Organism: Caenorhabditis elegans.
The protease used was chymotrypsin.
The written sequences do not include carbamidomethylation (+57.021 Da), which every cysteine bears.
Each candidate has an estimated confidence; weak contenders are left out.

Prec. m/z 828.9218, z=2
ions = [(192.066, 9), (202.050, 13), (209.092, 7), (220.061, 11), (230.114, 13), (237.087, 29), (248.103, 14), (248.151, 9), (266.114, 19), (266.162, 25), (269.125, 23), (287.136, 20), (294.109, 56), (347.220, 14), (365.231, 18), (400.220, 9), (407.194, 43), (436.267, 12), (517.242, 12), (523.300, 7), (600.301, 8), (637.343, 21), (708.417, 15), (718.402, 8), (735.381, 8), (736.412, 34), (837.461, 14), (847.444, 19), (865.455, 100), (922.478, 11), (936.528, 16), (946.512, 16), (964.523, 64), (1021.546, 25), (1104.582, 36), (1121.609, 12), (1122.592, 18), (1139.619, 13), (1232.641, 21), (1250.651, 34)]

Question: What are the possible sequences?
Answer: HKVASNVEVGTQLGW[Dioxidation]
Estimated confidence: 90%

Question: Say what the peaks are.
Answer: 865.455 b8, 964.523 b9, 294.109 y2, 407.194 y3, 1104.582 b11-H2O, 736.412 b7, 1250.651 b12, 237.087 y1, 1021.546 b10, 266.162 b2, 269.125 GTQ-H2O internal, 1232.641 b12-H2O, 637.343 b6, 287.136 GTQ internal, 847.444 b8-H2O, 1122.592 b11, 365.231 b3, 946.512 b9-H2O, 936.528 a9, 708.417 a7, 347.220 b3-H2O, 837.461 a8, 230.114 TQ internal, 517.242 y4-H2O, 436.267 b4, 400.220 GTQL internal, 248.151 b2-H2O, 718.402 b7-H2O, 523.300 b5

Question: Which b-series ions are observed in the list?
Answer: b2, b3, b4, b5, b6, b7, b8, b9, b10, b11 and b12.

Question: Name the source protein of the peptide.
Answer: Probable voltage-dependent anion-selective channel (vdac-1, Q21752), residues 196 to 210.